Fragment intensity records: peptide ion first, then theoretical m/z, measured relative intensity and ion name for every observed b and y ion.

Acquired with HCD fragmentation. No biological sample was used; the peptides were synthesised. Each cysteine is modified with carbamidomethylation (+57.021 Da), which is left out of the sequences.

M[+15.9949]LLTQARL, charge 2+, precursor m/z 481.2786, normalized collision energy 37
132.102 100 y1
261.127 170 b2
359.240 130 y3
374.211 170 b3
475.258 220 b4
487.299 200 y4
588.346 999 y5
701.430 819 y6
814.515 200 y7

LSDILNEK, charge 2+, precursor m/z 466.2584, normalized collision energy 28
147.113 200 y1
201.123 290 b2
276.155 40 y2
316.150 200 b3
390.198 200 y3
429.234 50 b4
503.282 250 y4
731.393 709 y6
818.425 999 y7

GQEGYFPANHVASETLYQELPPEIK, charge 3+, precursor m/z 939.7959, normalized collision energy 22
147.113 69 y1
186.087 138 b2
260.197 34 y2
315.130 69 b3
486.292 69 y4
535.215 69 b5
558.800 34 y9(2+)
583.345 999 y5
682.283 69 b6
696.429 138 y6
794.855 69 b15(2+)
825.472 138 y7
851.397 69 b16(2+)
932.929 103 b17(2+)
953.530 138 y8
996.958 69 b18(2+)
1061.479 172 b19(2+)
1068.552 172 y19(2+)
1116.594 207 y9
1118.021 344 b20(2+)
1142.086 103 y20(2+)
1252.129 69 y22(2+)
1279.595 34 b23(2+)
1316.650 69 y23(2+)

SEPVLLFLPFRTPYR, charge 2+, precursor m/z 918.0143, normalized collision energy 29
175.119 250 y1
217.082 50 b2
314.135 70 b3
413.203 110 b4
435.235 70 y3
468.756 20 y7(2+)
525.298 20 y8(2+)
526.287 110 b5
536.283 70 y4
598.832 20 y9(2+)
639.371 80 b6
655.374 60 y10(2+)
711.916 50 y11(2+)
786.440 50 b7
809.977 999 y13(2+)
874.498 20 y14(2+)
899.524 20 b8
936.505 150 y7
1049.589 50 y8
1196.657 70 y9
1299.746 20 b11
1309.742 20 y10
1660.910 60 b14

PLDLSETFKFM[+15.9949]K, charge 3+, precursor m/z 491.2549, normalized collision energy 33
147.113 340 y1
211.144 500 b2
285.159 50 y4(2+)
294.148 280 y2
326.171 999 b3
358.694 110 y5(2+)
409.217 280 y6(2+)
439.255 280 b4
441.217 619 y3
473.739 80 y7(2+)
517.255 579 y8(2+)
526.287 180 b5
569.312 519 y4
573.797 470 y9(2+)
589.808 40 b10(2+)
631.310 789 y10(2+)
655.330 130 b6
687.852 480 y11(2+)
716.380 440 y5
756.377 50 b7
817.428 460 y6
903.446 20 b8
946.470 220 y7
1031.541 20 b9
1033.502 519 y8
1146.586 70 y9
1261.613 40 y10